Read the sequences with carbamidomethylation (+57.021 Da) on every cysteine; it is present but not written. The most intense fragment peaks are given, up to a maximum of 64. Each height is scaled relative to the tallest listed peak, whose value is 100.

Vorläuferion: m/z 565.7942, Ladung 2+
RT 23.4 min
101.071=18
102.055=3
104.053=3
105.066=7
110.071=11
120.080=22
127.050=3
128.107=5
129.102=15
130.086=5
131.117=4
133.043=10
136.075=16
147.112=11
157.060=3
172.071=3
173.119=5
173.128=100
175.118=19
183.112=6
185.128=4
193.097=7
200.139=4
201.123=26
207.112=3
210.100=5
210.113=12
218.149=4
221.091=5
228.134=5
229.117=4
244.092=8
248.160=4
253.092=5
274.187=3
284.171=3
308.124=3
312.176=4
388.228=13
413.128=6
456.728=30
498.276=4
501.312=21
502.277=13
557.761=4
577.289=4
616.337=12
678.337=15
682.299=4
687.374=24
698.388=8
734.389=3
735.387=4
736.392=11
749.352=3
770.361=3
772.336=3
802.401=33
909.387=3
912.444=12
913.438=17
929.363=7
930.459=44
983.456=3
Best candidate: TVQDADLNVR
Conf.: 99%
Formula: C46H79N15O18
Backbone bonds with an ion: 8 of 9
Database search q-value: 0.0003
Measured neutral mass: 1129.574 Da
Labelled peaks: 175.118 (y1); 274.187 (y2); 388.228 (y3); 501.312 (y4); 616.337 (y5); 687.374 (y6); 802.401 (y7); 930.459 (y8); 201.123 (b2); 912.444 (y8-H2O); 913.438 (y8-NH3); 456.728 (y8-H2O++); 183.112 (b2-H2O); 173.128 (a2); 200.139 (VQ-CO internal); 228.134 (VQ internal); 229.117 (DL internal); 244.092 (QD internal); 101.071 (Q immonium)

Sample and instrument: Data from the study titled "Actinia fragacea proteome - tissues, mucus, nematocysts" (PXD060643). Sample species: Actinia fragacea. The digestion used trypsin. What were the spectra measured on? Q Exactive HF.